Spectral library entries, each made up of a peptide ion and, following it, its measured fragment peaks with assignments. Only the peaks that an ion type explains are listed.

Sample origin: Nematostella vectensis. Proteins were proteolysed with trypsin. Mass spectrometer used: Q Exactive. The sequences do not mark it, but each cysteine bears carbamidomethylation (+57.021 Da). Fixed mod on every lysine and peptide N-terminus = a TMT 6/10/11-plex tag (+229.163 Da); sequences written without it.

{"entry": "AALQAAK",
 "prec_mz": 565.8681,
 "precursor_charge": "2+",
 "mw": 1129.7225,
 "peaks": [[230.169, 100, "cleaved tag"], [273.211, 18, "a1"], [301.206, 36, "b1"], [344.248, 7, "a2"], [372.243, 35, "b2"], [376.274, 30, "y1"], [447.312, 23, "y2"], [457.333, 5, "a3"], [485.327, 26, "b3"], [518.348, 23, "y3"], [557.350, 11, "precursor-NH3(2+)"], [585.391, 4, "a4"], [613.385, 29, "b4"], [629.382, 7, "y4-NH3"], [646.405, 23, "y4"], [684.422, 19, "b5"], [755.460, 11, "b6"], [759.489, 14, "y5"], [830.526, 19, "y6"]]}
ID confidence: secure